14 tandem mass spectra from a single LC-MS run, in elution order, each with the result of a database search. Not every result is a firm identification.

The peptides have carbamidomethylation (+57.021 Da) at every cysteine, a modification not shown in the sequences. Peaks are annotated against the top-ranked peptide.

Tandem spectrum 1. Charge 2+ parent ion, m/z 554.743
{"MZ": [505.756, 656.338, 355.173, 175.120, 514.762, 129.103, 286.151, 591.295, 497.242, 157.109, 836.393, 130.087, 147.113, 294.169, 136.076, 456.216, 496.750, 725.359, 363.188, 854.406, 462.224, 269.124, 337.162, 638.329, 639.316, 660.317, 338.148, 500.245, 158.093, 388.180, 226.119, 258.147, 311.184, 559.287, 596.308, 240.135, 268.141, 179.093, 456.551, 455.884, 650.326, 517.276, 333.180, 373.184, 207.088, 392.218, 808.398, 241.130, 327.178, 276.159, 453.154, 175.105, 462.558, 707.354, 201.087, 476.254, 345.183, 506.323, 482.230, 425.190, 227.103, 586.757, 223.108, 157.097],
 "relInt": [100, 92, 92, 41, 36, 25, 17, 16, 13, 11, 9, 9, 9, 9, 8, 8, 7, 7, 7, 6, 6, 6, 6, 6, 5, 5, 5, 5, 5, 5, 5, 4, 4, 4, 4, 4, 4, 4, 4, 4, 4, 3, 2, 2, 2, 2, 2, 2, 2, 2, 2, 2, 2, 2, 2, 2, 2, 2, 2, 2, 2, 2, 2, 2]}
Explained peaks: 175.12 (y(1)), 559.29 (y(5)), 656.34 (y(6)), 286.15 (b(2)), 453.15 (b(3)), 157.11 (y(1)-H2O), 158.09 (y(1)-NH3), 223.11 (y(4)-NH3^2), 638.33 (y(6)-H2O), 639.32 (y(6)-NH3), 725.36 (y(7)-H3PO4), 363.19 (y(7)-H3PO4^2), 854.41 (y(8)-H3PO4), 268.14 (b(2)-H2O), 269.12 (b(2)-NH3), 355.17 (b(3)-H3PO4), 707.35 (b(7)-H3PO4), 836.39 (b(8)-H3PO4), 505.76 (precursor-H3PO4^2), 201.09 (int(AE)), 482.23 (int(PPSAE))
Sequence: RES(ph)PPSAER
Posterior probability: 0.99
Next best: none close
Calculated mass: 1107.4710 Da

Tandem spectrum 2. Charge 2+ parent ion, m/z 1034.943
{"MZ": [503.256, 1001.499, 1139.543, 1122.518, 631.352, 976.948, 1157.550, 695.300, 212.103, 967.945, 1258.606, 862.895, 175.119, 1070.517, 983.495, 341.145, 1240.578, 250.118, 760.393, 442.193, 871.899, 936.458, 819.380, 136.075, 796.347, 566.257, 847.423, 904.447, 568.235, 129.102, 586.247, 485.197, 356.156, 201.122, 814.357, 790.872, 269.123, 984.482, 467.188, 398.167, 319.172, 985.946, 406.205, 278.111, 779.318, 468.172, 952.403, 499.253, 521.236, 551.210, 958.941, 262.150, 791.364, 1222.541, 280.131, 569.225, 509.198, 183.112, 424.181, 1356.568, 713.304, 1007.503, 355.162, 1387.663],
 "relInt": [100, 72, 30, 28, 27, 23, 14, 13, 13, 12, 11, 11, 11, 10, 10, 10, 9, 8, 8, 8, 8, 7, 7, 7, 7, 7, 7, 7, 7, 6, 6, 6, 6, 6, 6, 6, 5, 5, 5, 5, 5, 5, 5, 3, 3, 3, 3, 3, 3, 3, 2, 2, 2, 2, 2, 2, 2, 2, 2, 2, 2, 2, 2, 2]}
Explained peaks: 175.12 (y(1)), 262.15 (y(2)), 319.17 (y(3)), 406.21 (y(4)), 503.26 (y(5)), 631.35 (y(6)), 760.39 (y(7)), 847.42 (y(8)), 904.45 (y(9)), 1001.50 (y(10)), 1356.57 (y(13)), 713.30 (b(7)), 814.36 (b(8)), 983.50 (y(10)-H2O), 984.48 (y(10)-NH3), 1070.52 (y(11)-H3PO4), 1157.55 (y(12)-H3PO4), 1258.61 (y(13)-H3PO4), 871.90 (y(18)-H3PO4^2), 355.16 (b(4)-H2O), 566.26 (b(6)-H2O), 695.30 (b(7)-H2O), 796.35 (b(8)-H2O), 201.12 (a(2)), 985.95 (precursor-H3PO4^2), 212.10 (int(PN)), 269.12 (int(GPN)), 341.15 (int(PNE)), 356.16 (int(SGPN)), 398.17 (int(GPNE)), 442.19 (int(PNET)), 499.25 (int(PGSEK))
Sequence: EVSGPNETSS(ph)PGSEKPSGSR
Posterior probability: 0.98
Next best: none close
Calculated mass: 2067.8746 Da

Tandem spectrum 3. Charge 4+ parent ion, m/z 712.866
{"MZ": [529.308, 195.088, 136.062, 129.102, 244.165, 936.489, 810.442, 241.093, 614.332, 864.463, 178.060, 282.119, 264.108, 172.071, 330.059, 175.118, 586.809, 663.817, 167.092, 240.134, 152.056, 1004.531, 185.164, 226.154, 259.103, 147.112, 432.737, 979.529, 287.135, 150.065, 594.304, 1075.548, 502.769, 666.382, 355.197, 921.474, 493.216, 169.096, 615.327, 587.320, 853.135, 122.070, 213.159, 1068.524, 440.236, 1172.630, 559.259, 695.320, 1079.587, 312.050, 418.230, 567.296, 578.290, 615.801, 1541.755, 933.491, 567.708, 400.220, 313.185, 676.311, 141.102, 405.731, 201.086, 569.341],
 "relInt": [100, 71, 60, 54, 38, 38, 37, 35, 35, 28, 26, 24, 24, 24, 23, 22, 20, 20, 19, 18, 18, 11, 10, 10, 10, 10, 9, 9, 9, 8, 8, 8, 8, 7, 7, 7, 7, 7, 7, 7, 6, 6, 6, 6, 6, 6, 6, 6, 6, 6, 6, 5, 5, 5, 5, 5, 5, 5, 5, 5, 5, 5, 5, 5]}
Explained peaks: 175.12 (y(1)), 529.31 (y(5)), 864.46 (y(8)), 432.74 (y(8)^2), 195.09 (b(2)), 282.12 (b(3)), 594.30 (b(6)), 933.49 (y(9)-H3PO4), 1004.53 (y(10)-H3PO4), 502.77 (y(10)-H3PO4^2), 1075.55 (y(11)-H3PO4), 1172.63 (y(12)-H3PO4), 586.81 (y(12)-H3PO4^2), 695.32 (y(13)-H2O^2), 979.53 (y(19)-H3PO4^2), 264.11 (b(3)-H2O), 167.09 (a(2)), 240.13 (int(PAA)), 287.14 (int(SAQ)), 313.19 (int(AQI)), 355.20 (int(PGTV)), 400.22 (int(SAQI))
Sequence: GHSAQIAKPIRPGQHPAAS(ph)PTHPGTVR
Posterior probability: 0.90
Next best: none close
Calculated mass: 2847.4406 Da

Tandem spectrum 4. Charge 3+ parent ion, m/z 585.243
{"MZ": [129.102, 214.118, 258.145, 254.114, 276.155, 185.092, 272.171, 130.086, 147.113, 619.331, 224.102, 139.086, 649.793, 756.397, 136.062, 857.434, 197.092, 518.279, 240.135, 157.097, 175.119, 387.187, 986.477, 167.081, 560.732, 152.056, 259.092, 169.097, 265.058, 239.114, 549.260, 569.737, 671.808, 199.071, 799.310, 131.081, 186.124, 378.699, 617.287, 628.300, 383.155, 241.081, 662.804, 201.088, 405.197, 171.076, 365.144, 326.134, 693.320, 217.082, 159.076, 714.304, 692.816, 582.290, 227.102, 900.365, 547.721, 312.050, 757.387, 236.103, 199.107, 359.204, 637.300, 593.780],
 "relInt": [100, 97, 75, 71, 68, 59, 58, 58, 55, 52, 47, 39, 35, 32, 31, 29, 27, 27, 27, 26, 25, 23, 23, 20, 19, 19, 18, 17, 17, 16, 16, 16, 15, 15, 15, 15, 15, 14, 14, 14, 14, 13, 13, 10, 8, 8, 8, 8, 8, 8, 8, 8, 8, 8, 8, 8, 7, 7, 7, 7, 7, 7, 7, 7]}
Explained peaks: 147.11 (y(1)), 276.16 (y(2)), 405.20 (y(3)), 518.28 (y(4)), 619.33 (y(5)), 756.40 (y(6)), 378.70 (y(6)^2), 857.43 (y(7)), 986.48 (y(8)), 593.78 (y(10)^2), 637.30 (y(11)^2), 265.06 (b(2)), 129.10 (y(1)-H2O), 130.09 (y(1)-NH3), 258.15 (y(2)-H2O), 387.19 (y(3)-H2O), 549.26 (y(9)-H2O^2), 628.30 (y(11)-H2O^2), 692.82 (y(12)-H2O^2), 167.08 (b(2)-H3PO4), 254.11 (b(3)-H3PO4), 383.16 (b(4)-H3PO4), 799.31 (b(8)-H3PO4), 900.37 (b(9)-H3PO4), 569.74 (b(11)-H3PO4^2), 131.08 (int(SA-CO)), 157.10 (int(PS-CO)), 159.08 (int(SA)), 185.09 (int(PS)), 199.07 (int(SE-H2O)), 201.09 (int(AE)), 217.08 (int(SE)), 239.11 (int(TH)), 241.08 (int(EE-H2O)), 259.09 (int(EE)), 693.32 (y(12)-H2O^2 isotope)
Sequence: S(ph)PSESAEETHTLEEK
Posterior probability: 0.90
Next best: SPSES(ph)AEETHTLEEK, 0.05
Too few site-determining ions to place the modification firmly.
Calculated mass: 1752.7091 Da

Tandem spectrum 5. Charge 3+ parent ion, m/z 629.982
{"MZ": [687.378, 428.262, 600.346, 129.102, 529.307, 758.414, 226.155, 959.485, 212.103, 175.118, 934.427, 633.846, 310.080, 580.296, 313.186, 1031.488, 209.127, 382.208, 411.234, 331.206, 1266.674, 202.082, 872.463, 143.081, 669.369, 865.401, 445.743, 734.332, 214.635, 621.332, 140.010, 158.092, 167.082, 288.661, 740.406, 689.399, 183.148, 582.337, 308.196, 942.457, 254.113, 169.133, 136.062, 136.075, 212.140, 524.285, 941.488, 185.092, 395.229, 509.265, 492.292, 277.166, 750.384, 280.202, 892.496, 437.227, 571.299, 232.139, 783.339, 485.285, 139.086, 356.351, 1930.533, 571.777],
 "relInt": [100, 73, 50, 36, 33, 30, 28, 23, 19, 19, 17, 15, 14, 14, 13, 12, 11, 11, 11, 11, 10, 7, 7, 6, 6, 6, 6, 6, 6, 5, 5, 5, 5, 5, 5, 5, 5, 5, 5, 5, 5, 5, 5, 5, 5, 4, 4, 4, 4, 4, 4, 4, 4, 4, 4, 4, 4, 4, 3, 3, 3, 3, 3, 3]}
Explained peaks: 175.12 (y(1)), 232.14 (y(2)), 331.21 (y(3)), 428.26 (y(4)), 214.64 (y(4)^2), 529.31 (y(5)), 600.35 (y(6)), 687.38 (y(7)), 758.41 (y(8)), 872.46 (y(9)), 959.49 (y(10)), 1266.67 (y(13)), 633.85 (y(13)^2), 143.08 (b(2)), 310.08 (b(3)), 158.09 (y(1)-NH3), 411.23 (y(4)-NH3), 582.34 (y(6)-H2O), 669.37 (y(7)-H2O), 740.41 (y(8)-H2O), 941.49 (y(10)-H2O), 942.46 (y(10)-NH3), 212.10 (b(3)-H3PO4), 524.29 (b(6)-H3PO4), 621.33 (b(7)-H3PO4), 167.08 (int(PS-H2O)), 185.09 (int(PS)), 202.08 (int(SN)), 226.16 (int(KP)), 308.20 (int(PPI)), 313.19 (int(PSK)), 395.23 (int(PPIS))
Sequence: AAS(ph)PSKPPISNASATPVGR
Posterior probability: 0.98
Next best: none close
Calculated mass: 1886.9251 Da

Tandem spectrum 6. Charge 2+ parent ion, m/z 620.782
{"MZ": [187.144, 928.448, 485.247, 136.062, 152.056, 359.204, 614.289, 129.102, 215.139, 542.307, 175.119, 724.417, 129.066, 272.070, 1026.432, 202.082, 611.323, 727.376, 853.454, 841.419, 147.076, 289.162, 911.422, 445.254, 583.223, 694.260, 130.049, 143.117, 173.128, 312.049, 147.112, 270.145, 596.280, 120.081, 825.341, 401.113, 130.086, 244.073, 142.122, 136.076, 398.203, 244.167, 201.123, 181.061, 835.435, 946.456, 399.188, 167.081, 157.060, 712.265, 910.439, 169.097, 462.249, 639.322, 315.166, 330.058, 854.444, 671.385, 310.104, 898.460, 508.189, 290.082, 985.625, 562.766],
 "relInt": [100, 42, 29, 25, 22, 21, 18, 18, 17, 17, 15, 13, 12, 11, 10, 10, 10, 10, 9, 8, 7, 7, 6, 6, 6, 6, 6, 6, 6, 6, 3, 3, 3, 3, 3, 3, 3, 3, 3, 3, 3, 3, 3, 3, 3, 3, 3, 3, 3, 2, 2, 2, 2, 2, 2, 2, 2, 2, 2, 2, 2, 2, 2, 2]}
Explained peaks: 175.12 (y(1)), 359.20 (y(3)), 583.22 (y(5)), 712.27 (y(6)), 825.34 (y(7)), 1026.43 (y(9)), 215.14 (b(2)), 508.19 (y(4)-H2O), 485.25 (y(5)-H3PO4), 614.29 (y(6)-H3PO4), 694.26 (y(6)-H2O), 727.38 (y(7)-H3PO4), 841.42 (y(8)-H3PO4), 928.45 (y(9)-H3PO4), 398.20 (b(4)-H2O), 399.19 (b(4)-NH3), 187.14 (a(2)), 173.13 (int(IS-CO)), 201.12 (int(IS)), 202.08 (int(SN)), 315.17 (int(ISN))
Sequence: TISNLEGS(ph)PSR
Posterior probability: 0.98
Next best: none close
Calculated mass: 1239.5496 Da

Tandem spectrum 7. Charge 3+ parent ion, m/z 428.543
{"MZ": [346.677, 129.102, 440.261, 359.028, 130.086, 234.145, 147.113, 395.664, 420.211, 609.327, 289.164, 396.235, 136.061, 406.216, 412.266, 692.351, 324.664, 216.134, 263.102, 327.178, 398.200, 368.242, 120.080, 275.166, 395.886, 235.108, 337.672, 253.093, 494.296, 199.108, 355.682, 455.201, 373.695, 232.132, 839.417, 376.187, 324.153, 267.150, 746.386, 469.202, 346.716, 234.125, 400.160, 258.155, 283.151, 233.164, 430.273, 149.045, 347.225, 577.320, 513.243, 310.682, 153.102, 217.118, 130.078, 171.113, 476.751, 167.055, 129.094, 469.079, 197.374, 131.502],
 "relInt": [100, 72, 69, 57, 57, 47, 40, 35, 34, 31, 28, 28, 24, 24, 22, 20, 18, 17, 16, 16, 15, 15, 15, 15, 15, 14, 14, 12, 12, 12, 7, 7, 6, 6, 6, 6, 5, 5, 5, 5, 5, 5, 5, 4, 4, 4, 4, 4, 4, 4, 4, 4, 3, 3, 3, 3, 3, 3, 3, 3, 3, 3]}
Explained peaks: 147.11 (y(1)), 234.15 (y(2)), 347.23 (y(3)), 494.30 (y(4)), 609.33 (y(5)), 746.39 (y(6)), 373.70 (y(6)^2), 258.16 (b(2)), 395.66 (b(6)^2), 469.20 (b(7)^2), 129.10 (y(1)-H2O), 130.09 (y(1)-NH3), 216.13 (y(2)-H2O), 217.12 (y(2)-NH3), 327.18 (b(3)-H3PO4), 440.26 (b(4)-H3PO4), 577.32 (b(5)-H3PO4), 289.16 (b(5)-H3PO4^2), 692.35 (b(6)-H3PO4), 346.68 (b(6)-H3PO4^2), 839.42 (b(7)-H3PO4), 420.21 (b(7)-H3PO4^2), 476.75 (b(8)-H3PO4^2), 395.89 (precursor-H3PO4^3), 235.11 (int(DF-CO)), 253.09 (int(HD)), 263.10 (int(DF)), 376.19 (int(DFL)), 400.16 (int(HDF)), 513.24 (int(IHDF)), 120.08 (immonium F)
Sequence: RTS(ph)IHDFLSK
Posterior probability: 0.95
Next best: none close
Calculated mass: 1282.6071 Da

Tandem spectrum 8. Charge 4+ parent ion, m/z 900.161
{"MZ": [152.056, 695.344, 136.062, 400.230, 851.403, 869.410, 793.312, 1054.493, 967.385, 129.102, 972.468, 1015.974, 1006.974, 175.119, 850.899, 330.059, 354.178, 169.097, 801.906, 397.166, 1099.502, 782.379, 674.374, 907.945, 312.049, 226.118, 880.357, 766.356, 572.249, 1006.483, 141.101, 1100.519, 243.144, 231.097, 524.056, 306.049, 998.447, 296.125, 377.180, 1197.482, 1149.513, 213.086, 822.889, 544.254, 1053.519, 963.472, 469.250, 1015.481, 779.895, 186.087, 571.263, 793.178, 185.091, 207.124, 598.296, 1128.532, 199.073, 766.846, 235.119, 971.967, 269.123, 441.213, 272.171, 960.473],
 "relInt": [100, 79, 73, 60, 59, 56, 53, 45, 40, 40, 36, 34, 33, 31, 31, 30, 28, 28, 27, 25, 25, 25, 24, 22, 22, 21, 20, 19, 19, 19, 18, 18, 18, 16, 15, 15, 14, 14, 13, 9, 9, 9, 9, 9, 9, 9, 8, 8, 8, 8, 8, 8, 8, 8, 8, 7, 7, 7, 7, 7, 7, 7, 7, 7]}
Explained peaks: 175.12 (y(1)), 400.23 (y(3)), 397.17 (y(6)^2), 880.36 (y(7)), 967.39 (y(8)), 1197.48 (y(10)), 226.12 (b(2)), 469.25 (y(4)-H3PO4), 598.30 (y(5)-H3PO4), 695.34 (y(6)-H3PO4), 782.38 (y(7)-H3PO4), 869.41 (y(8)-H3PO4), 998.45 (y(9)-H3PO4), 1099.50 (y(10)-H3PO4), 571.26 (b(5)-H2O), 572.25 (b(5)-NH3), 1053.52 (b(10)-H2O), 1054.49 (b(10)-NH3), 766.36 (b(14)-NH3^2), 822.89 (b(15)-NH3^2), 851.40 (b(16)-NH3^2), 907.95 (b(17)-NH3^2), 971.97 (b(18)-H2O^2), 972.47 (b(18)-NH3^2), 1015.48 (b(19)-H2O^2), 1015.97 (b(19)-NH3^2), 1128.53 (b(22)-NH3^2), 141.10 (int(PA-CO)), 169.10 (int(PA)), 185.09 (int(SP)), 186.09 (int(GQ)), 207.12 (int(PH-CO)), 213.09 (int(TE-H2O)), 231.10 (int(TE)), 235.12 (int(PH)), 354.18 (int(PAGQ))
Sequence: QPEPHPGSLQPHQDLGLESPAGQTESSPES(ph)PQR
Posterior probability: 0.90
Next best: none close
Calculated mass: 3596.6169 Da

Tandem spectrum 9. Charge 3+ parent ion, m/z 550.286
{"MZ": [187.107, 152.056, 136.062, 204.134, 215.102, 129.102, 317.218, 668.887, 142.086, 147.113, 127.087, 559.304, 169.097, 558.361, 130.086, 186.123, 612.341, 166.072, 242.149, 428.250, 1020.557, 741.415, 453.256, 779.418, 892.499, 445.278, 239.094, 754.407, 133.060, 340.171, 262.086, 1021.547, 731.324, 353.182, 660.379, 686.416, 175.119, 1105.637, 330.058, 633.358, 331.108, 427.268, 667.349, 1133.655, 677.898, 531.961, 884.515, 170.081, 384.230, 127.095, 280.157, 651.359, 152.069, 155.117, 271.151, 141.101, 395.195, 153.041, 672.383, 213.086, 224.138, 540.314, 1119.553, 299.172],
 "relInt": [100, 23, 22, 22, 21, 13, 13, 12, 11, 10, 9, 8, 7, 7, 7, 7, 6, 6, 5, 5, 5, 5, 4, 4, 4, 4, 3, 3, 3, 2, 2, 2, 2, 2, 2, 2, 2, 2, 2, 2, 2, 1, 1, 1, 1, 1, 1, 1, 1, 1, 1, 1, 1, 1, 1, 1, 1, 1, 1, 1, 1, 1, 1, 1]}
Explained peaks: 147.11 (y(1)), 204.13 (y(2)), 317.22 (y(3)), 445.28 (y(4)), 558.36 (y(5)), 686.42 (y(6)), 884.52 (y(8)), 215.10 (b(2)), 129.10 (y(1)-H2O), 130.09 (y(1)-NH3), 186.12 (y(2)-H2O), 427.27 (y(4)-H2O), 428.25 (y(4)-NH3), 612.34 (y(11)-H3PO4^2), 668.89 (y(12)-H3PO4^2), 667.35 (b(6)-H3PO4), 187.11 (a(2)), 242.15 (int(QL)), 271.15 (int(NR)), 299.17 (int(QLG))
Sequence: DVINRS(ph)PTQLQLGK
Posterior probability: 0.98
Next best: none close
Calculated mass: 1647.8345 Da

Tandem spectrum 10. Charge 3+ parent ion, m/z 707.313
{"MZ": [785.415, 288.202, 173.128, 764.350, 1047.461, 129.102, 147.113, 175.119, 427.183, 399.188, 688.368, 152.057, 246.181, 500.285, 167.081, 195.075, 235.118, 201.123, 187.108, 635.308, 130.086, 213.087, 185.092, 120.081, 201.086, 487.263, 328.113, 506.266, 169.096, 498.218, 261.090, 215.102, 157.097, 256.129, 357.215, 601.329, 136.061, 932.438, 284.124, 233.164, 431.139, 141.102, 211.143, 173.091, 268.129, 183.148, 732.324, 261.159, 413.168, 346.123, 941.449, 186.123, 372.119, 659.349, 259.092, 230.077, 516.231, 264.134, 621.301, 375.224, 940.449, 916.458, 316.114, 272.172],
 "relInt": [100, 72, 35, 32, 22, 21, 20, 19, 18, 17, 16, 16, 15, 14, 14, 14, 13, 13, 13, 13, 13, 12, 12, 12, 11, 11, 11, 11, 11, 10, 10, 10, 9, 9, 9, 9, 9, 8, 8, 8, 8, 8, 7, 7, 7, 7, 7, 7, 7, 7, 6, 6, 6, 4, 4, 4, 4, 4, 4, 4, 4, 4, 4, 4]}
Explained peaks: 175.12 (y(1)), 288.20 (y(2)), 500.29 (y(4)), 601.33 (y(5)), 688.37 (y(6)), 785.42 (y(7)), 916.46 (y(8)), 201.12 (b(2)), 932.44 (b(8)-H3PO4), 173.13 (a(2)), 498.22 (int(PSTPD))
Sequence: SLPHWNS(ph)QSSMPSTPDLR
Posterior probability: 0.35
Next best: SLPHWNSQSS(ph)MPSTPDLR, 0.35; SLPHWNSQS(ph)SMPSTPDLR, 0.25
Too few site-determining ions to place the modification firmly.

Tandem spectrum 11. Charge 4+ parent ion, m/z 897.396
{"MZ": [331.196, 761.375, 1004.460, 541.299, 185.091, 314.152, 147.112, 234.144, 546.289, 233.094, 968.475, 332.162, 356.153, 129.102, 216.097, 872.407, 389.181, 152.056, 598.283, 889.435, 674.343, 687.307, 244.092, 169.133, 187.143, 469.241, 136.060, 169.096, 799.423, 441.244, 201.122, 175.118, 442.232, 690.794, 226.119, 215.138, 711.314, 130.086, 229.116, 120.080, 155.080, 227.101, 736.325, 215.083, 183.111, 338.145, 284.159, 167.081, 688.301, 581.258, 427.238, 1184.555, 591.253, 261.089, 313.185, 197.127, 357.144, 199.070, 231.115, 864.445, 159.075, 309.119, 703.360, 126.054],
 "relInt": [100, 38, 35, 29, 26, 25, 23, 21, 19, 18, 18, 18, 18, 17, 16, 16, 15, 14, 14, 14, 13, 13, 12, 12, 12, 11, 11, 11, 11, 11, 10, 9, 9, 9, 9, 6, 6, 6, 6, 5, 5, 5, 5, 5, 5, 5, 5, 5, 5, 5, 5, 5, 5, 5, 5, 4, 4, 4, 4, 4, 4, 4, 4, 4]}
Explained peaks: 147.11 (y(1)), 234.14 (y(2)), 331.20 (y(3)), 546.29 (y(5)), 674.34 (y(6)), 761.38 (y(7)), 889.44 (y(8)), 1004.46 (y(9)), 261.09 (b(2)), 129.10 (y(1)-H2O), 130.09 (y(1)-NH3), 313.19 (y(3)-H2O), 441.24 (y(4)-H2O), 442.23 (y(4)-NH3), 872.41 (y(8)-NH3), 711.31 (b(7)-H3PO4), 233.09 (a(2)), 155.08 (int(PG)), 159.08 (int(SA)), 167.08 (int(PS-H2O)), 169.10 (int(PA)), 183.11 (int(LS-H2O)), 185.09 (int(PS)), 201.12 (int(LS)), 216.10 (int(QS)), 226.12 (int(QP)), 227.10 (int(PE)), 229.12 (int(EV)), 244.09 (int(DQ))
Sequence: EMPGS(ph)NIESS(ph)PEVEERPAVLSALDQSQSQPSK
Posterior probability: 0.35
Next best: EMPGSNIES(ph)S(ph)PEVEERPAVLSALDQSQSQPSK, 0.25; EMPGSNIESS(ph)PEVEERPAVLS(ph)ALDQSQSQPSK, 0.15; EMPGS(ph)NIES(ph)SPEVEERPAVLSALDQSQSQPSK, 0.10
Too few site-determining ions to place the modification firmly.

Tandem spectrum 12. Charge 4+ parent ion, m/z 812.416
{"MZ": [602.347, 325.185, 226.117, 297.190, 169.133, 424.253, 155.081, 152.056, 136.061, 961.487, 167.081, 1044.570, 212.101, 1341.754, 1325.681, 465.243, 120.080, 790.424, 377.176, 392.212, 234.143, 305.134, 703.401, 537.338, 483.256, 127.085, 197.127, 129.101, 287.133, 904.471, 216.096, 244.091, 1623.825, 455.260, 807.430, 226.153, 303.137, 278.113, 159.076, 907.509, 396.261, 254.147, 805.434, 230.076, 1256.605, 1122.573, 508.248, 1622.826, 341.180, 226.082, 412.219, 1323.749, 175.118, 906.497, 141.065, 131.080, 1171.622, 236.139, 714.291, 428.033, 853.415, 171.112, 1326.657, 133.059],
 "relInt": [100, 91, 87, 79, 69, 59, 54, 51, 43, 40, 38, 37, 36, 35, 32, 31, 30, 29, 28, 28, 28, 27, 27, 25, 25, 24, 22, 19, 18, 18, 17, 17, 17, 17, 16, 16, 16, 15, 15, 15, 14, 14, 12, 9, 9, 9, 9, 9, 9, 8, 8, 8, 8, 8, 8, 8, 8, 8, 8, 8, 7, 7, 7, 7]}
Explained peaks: 234.14 (y(2)), 392.21 (y(4)), 602.35 (y(6)), 790.42 (y(8)), 904.47 (y(9)), 961.49 (y(10)), 159.08 (b(2)), 287.13 (b(4)), 483.26 (b(6)), 807.43 (b(10)), 906.50 (b(11)), 129.10 (y(1)-H2O), 1622.83 (y(17)-H3PO4), 1171.62 (y(24)-H3PO4^2), 141.07 (b(2)-H2O), 212.10 (b(3)-H2O), 465.24 (b(6)-H2O), 131.08 (a(2)), 455.26 (a(6)), 216.10 (int(SAG)), 226.12 (int(AGP)), 254.15 (int(GPV)), 325.19 (int(AGPV)), 424.25 (int(PGAVV)), 537.34 (int(PGAVVI))
Sequence: ASAGPVPGAVVIAEGLHPSLPS(ph)PTGNSTPLGTSK
Posterior probability: 0.70
Next best: ASAGPVPGAVVIAEGLHPS(ph)LPSPTGNSTPLGTSK, 0.20
Too few site-determining ions to place the modification firmly.

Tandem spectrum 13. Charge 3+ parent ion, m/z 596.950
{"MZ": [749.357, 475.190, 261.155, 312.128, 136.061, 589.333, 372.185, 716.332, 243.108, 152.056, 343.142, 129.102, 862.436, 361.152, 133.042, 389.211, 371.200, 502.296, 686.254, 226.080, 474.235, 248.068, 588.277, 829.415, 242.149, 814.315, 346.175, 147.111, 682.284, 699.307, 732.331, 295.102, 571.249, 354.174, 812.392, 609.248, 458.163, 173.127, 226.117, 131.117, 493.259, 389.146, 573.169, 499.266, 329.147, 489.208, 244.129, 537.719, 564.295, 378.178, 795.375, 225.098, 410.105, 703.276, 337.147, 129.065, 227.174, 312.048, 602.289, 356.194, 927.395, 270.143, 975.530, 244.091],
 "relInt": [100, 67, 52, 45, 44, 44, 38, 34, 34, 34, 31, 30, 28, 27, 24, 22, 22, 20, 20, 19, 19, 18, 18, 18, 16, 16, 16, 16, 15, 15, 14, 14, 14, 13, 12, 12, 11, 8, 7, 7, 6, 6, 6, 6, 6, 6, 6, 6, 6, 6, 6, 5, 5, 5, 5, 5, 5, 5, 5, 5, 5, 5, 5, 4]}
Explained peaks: 147.11 (y(1)), 261.16 (y(2)), 389.21 (y(3)), 502.30 (y(4)), 589.33 (y(5)), 749.36 (y(6)), 862.44 (y(7)), 975.53 (y(8)), 243.11 (b(2)), 410.11 (b(3)), 573.17 (b(4)), 686.25 (b(5)), 814.32 (b(6)), 927.40 (b(7)), 129.10 (y(1)-H2O), 244.13 (y(2)-NH3), 371.20 (y(3)-H2O), 372.19 (y(3)-NH3), 732.33 (y(6)-NH3), 225.10 (b(2)-H2O), 226.08 (b(2)-NH3), 312.13 (b(3)-H3PO4), 475.19 (b(4)-H3PO4), 588.28 (b(5)-H3PO4), 716.33 (b(6)-H3PO4), 829.42 (b(7)-H3PO4), 564.30 (precursor-H3PO4^3), 227.17 (int(LL)), 242.15 (int(LQ)), 248.07 (int(CS)), 343.14 (int(LCS-H2O)), 356.19 (int(LQN)), 361.15 (int(LCS)), 474.24 (int(LLCS)), 489.21 (int(CSLQ)), 133.04 (immonium C(cam))
Sequence: NQS(ph)YLQLLCSLQNK
Posterior probability: 0.99
Next best: none close
Calculated mass: 1787.8277 Da

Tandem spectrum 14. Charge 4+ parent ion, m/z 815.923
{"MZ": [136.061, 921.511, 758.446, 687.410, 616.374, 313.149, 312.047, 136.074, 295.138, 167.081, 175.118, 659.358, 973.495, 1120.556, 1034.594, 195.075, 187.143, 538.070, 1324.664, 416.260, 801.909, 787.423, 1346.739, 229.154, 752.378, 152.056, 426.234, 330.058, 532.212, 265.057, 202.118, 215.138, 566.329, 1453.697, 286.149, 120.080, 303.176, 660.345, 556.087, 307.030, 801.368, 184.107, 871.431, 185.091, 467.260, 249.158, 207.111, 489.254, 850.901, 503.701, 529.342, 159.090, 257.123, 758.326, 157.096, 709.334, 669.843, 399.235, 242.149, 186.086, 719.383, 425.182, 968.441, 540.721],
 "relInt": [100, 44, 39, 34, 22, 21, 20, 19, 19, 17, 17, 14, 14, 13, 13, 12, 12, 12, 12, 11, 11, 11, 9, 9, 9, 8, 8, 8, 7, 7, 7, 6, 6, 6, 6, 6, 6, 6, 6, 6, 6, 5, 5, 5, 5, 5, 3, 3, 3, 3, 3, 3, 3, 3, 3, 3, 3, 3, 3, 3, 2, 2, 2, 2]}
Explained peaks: 175.12 (y(1)), 303.18 (y(2)), 416.26 (y(3)), 529.34 (y(4)), 616.37 (y(5)), 687.41 (y(6)), 758.45 (y(7)), 921.51 (y(8)), 1034.59 (y(9)), 1346.74 (y(12)), 215.14 (b(2)), 286.15 (y(2)-NH3), 399.24 (y(3)-NH3), 187.14 (a(2)), 242.15 (int(LAG)), 257.12 (int(AGQ)), 295.14 (int(PSQ-H2O)), 313.15 (int(PSQ)), 426.23 (int(PSQL)), 467.26 (int(PLAGQ)), 566.33 (int(PLAGQV)), 136.07 (immonium Y)
Sequence: TLPS(ph)PPPEEAHLPLAGQVPSQLYAASLLQR
Posterior probability: 0.90
Next best: none close
Calculated mass: 3259.6642 Da

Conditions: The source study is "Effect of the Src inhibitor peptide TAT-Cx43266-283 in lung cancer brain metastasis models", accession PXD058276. The sample derives from Mus musculus. The study tests whether the Src inhibitor peptide TAT-Cx43266-283 acts against lung cancer brain metastasis, using cancer stem cells from the murine LLC lung cancer line in vitro and as intracranial implants in immunocompetent mice. Phosphoproteomics of cells or brain tumour tissue was used to find signalling pathways changed by the peptide. Sample details: extract: phosphopeptides (titanium dioxide enrichment). The protein sample was treated with trypsin for digestion. Analysis was carried out on Q Exactive.